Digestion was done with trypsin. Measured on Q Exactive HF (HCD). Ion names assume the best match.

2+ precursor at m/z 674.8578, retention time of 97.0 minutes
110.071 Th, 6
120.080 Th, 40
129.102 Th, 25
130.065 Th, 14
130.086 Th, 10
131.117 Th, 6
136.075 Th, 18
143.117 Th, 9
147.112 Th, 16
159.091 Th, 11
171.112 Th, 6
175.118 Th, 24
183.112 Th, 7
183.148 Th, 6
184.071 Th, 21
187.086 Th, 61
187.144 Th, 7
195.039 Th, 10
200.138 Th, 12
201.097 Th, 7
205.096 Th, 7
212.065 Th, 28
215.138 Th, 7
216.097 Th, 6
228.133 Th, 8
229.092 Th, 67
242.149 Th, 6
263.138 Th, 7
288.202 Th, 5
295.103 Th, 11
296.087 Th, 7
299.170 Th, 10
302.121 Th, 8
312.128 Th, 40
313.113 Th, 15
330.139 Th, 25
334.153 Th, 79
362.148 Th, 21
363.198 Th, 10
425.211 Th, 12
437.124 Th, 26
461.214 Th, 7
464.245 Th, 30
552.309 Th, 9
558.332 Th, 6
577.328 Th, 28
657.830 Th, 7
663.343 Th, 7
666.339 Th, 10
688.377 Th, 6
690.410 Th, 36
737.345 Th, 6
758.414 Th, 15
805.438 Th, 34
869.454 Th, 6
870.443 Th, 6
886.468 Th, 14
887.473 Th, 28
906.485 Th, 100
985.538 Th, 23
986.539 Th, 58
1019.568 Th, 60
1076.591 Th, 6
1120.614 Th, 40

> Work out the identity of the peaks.
175.118 → y1+ +R
363.198 → y3+ +TS
464.245 → y4+ +T
577.328 → y5+ +L
690.410 → y6+ +L
805.438 → y7+ +D
906.485 → y8+ +T
1019.568 → y9+ +L
1120.614 → y10+ +T
229.092 → b2+ +NN
330.139 → b3+ +T
212.065 → b2-NH3+
312.128 → b3-H2O+
313.113 → b3-NH3+
425.211 → b4-H2O+
201.097 → a2+
666.339 → prec-NH3++
187.144 → int. TL-CO
215.138 → int. TL
216.097 → int. NT

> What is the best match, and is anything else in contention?
NNTLTDLLTTSR, very strong, 99%

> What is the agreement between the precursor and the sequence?
The calculated m/z equals 674.8570; accordingly, the error equals +1.2 ppm.